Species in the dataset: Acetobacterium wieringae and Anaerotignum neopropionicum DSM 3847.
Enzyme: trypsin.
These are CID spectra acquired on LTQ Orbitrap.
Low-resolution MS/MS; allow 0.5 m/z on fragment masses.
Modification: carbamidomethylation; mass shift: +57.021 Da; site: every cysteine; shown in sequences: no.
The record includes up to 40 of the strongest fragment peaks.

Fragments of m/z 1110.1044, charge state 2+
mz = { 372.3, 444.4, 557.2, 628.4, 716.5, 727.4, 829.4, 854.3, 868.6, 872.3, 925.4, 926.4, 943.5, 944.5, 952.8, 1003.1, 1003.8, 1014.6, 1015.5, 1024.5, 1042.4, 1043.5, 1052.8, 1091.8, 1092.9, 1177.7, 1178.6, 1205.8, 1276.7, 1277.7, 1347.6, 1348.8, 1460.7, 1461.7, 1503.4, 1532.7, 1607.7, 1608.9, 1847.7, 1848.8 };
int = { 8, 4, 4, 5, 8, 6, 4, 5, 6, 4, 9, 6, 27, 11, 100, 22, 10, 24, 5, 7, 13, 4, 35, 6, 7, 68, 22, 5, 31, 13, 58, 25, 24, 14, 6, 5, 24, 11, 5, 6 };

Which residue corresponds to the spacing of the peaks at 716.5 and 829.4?
Gap: 112.9 | Match: leucine or isoleucine (L/I) | Residue mass: 113.1

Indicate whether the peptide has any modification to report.
Nope.

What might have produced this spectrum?
DVTPAQFIAVYANLTQDKPK
P(correct): 90%
Competing matches: none found

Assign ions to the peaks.
m/z 372.3: y_3
m/z 716.5: y_6
m/z 829.4: y_7
m/z 1014.6: y_9
m/z 1177.7: y_10
m/z 1276.7: y_11
m/z 1347.6: y_12
m/z 1460.7: y_13
m/z 1607.7: y_14
m/z 868.6: y_15 2+
m/z 952.8: y_17 2+
m/z 1003.1: y_18 2+
m/z 1052.8: y_19 2+
m/z 872.3: b_8
m/z 1042.4: b_10
m/z 1205.8: b_11
m/z 1847.7: b_17
m/z 854.3: b_8-H2O
m/z 1024.5: b_10-H2O
m/z 925.4: b_9-H2O or y_8-H2O
m/z 943.5: y_8 or b_9
m/z 1015.5: y_9 isotope
m/z 1043.5: b_10 isotope
m/z 1178.6: y_10 isotope
m/z 1277.7: y_11 isotope
m/z 1348.8: y_12 isotope
m/z 1461.7: y_13 isotope
m/z 1608.9: y_14 isotope
m/z 1848.8: b_17 isotope